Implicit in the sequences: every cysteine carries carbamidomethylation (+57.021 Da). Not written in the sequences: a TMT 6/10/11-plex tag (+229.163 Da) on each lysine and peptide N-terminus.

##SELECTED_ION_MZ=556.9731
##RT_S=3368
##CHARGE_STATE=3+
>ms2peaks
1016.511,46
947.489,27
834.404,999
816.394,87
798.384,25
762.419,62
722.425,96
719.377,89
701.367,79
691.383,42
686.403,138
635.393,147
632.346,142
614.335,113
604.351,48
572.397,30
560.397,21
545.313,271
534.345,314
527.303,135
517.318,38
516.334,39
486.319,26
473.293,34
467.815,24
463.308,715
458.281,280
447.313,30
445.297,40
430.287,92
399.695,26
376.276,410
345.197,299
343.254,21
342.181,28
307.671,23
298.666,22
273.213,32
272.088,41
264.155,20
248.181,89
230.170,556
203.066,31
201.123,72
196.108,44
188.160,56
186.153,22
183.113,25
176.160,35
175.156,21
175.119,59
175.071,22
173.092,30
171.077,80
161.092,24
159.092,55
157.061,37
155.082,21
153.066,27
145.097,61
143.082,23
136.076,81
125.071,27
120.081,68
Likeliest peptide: DLSSSDLSTASK (very strong)
Chemical formula: C64[13C]8H123N15[15N]2O27; Precursor error: -0.5 ppm; Explained intensity: 80%; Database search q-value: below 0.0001; Protein's organism: Mus musculus; Precursor neutral mass: 1667.897 Da
Matched peaks:
internal-TA-CO: 145.097
internal-TA-H2O: 155.082
internal-SS-H2O: 157.061
internal-TA: 173.092
internal-SS: 175.071
internal-LS-H2O: 183.113
internal-LS: 201.123
internal-SD: 203.066
whole tag: 230.170
b1: 345.197
y1: 376.276
a2: 430.287
y2-H2O: 445.297
b2: 458.281
y2: 463.308
y3-H2O: 516.334
a3: 517.318
b3-H2O: 527.303
y3: 534.345
b3: 545.313
a4: 604.351
b4-H2O: 614.335
b4: 632.346
y4: 635.393
a5: 691.383
b5-H2O: 701.367
b5: 719.377
y5: 722.425
b6-H2O: 816.394
b6: 834.404
b7: 947.489
b8-H2O: 1016.511

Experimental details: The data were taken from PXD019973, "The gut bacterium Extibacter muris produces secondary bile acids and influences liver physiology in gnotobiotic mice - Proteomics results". Taxonomy: Mus musculus. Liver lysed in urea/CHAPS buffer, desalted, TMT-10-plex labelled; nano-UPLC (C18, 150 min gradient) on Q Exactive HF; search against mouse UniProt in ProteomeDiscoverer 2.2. Conditions of this sample: material: liver. The proteins were cleaved with trypsin. Source instrument: Q Exactive HF.